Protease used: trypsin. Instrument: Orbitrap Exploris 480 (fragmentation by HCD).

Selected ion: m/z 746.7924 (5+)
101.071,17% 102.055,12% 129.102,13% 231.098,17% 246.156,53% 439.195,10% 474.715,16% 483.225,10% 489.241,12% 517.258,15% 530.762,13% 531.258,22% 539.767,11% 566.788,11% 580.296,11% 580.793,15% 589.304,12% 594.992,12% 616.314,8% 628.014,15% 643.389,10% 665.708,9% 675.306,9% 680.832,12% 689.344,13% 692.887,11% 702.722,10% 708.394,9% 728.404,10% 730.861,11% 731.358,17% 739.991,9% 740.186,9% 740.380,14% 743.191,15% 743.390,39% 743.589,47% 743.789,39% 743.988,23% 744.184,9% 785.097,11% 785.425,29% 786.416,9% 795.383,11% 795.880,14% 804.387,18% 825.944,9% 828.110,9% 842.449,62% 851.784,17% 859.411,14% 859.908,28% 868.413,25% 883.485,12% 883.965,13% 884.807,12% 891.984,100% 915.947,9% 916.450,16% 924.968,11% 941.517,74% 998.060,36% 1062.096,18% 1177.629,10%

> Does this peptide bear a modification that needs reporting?
Modifications to report: none.

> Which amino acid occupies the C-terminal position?
Arginine, i.e. R.

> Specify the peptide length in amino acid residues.
The peptide is 34 residues long.

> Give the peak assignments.
y2 +AR 246.156; y4 +QD 489.241; y6 +AD 675.306; y12++ 692.887; y13++ +A 728.404; y14++ +N 785.425; y15++ +N 842.449; y16++ +V 891.984; y16+++ 594.992; y17++ +V 941.517; y17+++ 628.014; y18++ +L 998.060; y18+++ 665.708; y19++ +Q 1062.096; y19+++ 708.394; y21+++ +TE 785.097; y22+++ +E 828.110; y23+++ +A 851.784; y24+++ +V 884.807; b9++ 483.225; b10++ +I 539.767; b11++ +V 589.304; b13++ +AE 689.344; b15++ +TE 804.387; b16++ +Q 868.413; b4-H2O 439.195; b9-NH3++ 474.715; b10-H2O++ 530.762; b10-NH3++ 531.258; b11-H2O++ 580.296; b11-NH3++ 580.793; b13-NH3++ 680.832; b14-H2O++ 730.861; b14-NH3++ 731.358; b15-H2O++ 795.383; b15-NH3++ 795.880; b16-H2O++ 859.411; b16-NH3++ 859.908; b17-H2O++ 915.947; b17-NH3++ 916.450; a1 101.071; prec-H2O^5 743.191; prec-NH3^5 743.390; ET internal 231.098; immonium E 102.055; prec-NH3^5 M+1 743.589; prec-NH3^5 M+2 743.789; prec-NH3^5 M+3 743.988

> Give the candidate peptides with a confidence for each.
- QAEQGKHDAIVAETEQLVVNNAALRQLKADQDAR [99%]

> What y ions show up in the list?
y2, y4, y6, y12, y13, y14, y15, y16, y17, y18, y19, y21, y22, y23 and y24.

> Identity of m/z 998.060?
m/z: 998.060 | Ion: y18++ | Description: the last 18 residues (LVVNNAALRQLKADQDAR), charge 2+

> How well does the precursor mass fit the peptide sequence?
The expected m/z is 746.7912, making the error +1.7 ppm.